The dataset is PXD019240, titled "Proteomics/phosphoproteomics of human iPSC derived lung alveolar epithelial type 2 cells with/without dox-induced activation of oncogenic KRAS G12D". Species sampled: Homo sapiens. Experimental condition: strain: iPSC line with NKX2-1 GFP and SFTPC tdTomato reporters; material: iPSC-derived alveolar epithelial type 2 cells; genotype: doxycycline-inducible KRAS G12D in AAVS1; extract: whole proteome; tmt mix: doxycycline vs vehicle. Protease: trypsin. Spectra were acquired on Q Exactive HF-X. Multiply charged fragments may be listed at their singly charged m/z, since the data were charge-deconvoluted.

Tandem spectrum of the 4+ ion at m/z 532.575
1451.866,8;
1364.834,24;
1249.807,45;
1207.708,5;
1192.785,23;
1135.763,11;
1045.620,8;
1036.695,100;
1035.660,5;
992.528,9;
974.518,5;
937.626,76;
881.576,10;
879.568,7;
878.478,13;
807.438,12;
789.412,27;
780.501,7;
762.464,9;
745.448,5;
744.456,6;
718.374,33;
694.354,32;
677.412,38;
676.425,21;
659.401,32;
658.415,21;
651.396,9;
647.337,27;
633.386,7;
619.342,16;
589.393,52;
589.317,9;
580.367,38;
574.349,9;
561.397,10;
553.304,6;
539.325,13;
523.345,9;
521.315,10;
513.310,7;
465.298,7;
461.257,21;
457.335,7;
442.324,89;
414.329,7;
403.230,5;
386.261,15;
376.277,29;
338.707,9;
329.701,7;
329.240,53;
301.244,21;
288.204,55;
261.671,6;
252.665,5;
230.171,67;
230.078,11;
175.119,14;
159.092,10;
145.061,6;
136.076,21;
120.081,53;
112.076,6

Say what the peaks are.
m/z 376.277: y1 +K(tmt)
m/z 523.345: y2 +F
m/z 580.367: y3 +G
m/z 937.626: y4 +K(tmt)
m/z 1036.695: y5 +V
m/z 1135.763: y6 +V
m/z 1192.785: y7 +G
m/z 1249.807: y8 +G
m/z 1364.834: y9 +N(deam)
m/z 1451.866: y10 +S
m/z 329.240: b1 +(tmt)-V
m/z 442.324: b2 +L
m/z 589.393: b3 +F
m/z 676.425: b4 +S
m/z 878.478: b6 +SN(deam)
m/z 992.528: b8 +GG
m/z 658.415: b4-18
m/z 745.448: b5-18
m/z 974.518: b8-18
m/z 301.244: a1
m/z 414.329: a2
m/z 561.397: a3
m/z 230.078: N(deam)GG internal
m/z 457.335: VK(tmt) internal
m/z 120.081: immonium F
m/z 230.171: intact tag

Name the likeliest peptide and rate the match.
(tmt)-VLFSSN(deam)GGVVK(tmt)GFK(tmt)
Probability correct: 98%

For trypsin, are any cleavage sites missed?
After K11; 1 in total.

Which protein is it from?
Polypyrimidine tract-binding protein 1 (PTBP1, P26599), residues 498 to 511.